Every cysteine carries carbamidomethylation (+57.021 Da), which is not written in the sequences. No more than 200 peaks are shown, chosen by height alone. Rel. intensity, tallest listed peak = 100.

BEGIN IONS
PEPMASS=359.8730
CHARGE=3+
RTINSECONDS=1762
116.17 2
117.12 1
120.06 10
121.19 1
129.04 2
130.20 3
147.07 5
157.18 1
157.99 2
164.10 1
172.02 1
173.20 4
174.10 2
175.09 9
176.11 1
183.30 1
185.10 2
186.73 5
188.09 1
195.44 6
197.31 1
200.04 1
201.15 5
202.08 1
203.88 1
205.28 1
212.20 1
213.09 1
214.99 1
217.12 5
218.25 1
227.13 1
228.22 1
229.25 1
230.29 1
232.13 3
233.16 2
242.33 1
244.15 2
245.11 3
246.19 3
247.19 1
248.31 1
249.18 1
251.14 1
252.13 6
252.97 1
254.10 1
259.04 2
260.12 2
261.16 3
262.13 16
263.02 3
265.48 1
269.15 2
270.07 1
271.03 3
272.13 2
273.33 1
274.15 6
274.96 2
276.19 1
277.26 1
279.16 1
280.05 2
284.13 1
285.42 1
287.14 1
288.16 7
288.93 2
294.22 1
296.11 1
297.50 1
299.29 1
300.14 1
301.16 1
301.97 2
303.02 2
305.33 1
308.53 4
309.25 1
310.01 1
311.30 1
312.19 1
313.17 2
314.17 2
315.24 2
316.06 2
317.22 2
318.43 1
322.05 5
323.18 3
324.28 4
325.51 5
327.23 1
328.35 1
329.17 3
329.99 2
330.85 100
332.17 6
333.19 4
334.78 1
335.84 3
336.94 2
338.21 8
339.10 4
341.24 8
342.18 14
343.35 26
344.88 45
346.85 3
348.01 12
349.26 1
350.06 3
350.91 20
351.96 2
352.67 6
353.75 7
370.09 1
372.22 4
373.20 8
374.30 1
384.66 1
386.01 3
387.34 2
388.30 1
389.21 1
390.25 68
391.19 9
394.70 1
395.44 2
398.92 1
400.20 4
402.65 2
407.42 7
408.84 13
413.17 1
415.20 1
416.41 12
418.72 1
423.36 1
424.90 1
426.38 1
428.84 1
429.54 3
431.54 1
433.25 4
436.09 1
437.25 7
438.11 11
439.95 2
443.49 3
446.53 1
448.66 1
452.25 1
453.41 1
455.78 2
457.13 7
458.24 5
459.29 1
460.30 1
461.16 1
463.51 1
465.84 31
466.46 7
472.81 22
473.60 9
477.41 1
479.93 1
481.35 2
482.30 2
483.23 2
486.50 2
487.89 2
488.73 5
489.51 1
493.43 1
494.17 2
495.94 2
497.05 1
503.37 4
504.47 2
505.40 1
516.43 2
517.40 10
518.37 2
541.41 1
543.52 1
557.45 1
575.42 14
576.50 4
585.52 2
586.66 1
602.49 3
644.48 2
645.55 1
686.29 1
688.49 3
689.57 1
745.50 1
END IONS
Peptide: FGKELIQSR (confidence 0.90)
Monoisotopic mass: 1076.5978 Da | Error: -0.6 ppm | Share of listed intensity explained: 27% | Bonds covered: 5 of 8 | Observed mass: 1076.597 Da | Order taken from the database: G2-L5
Fragment assignments: y3 = 390.25, b6^2+ = 344.88, y8^2+ = 465.84, y2 = 262.13, b5 = 575.42, b7^2+ = 408.84, immonium F = 120.06, y1 = 175.09, y3 M+1 = 391.19, y4 = 503.37, b5 M+1 = 576.50, b6 = 688.49, y4 M+1 = 504.47, b6 M+1 = 689.57

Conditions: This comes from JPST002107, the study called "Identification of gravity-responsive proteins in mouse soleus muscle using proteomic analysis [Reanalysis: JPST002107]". The sample was obtained from Mus musculus. Proteins were cut into peptides with trypsin. Run on LTQ Orbitrap Elite, fragmented with CID. Fragment tolerance: 0.5 m/z.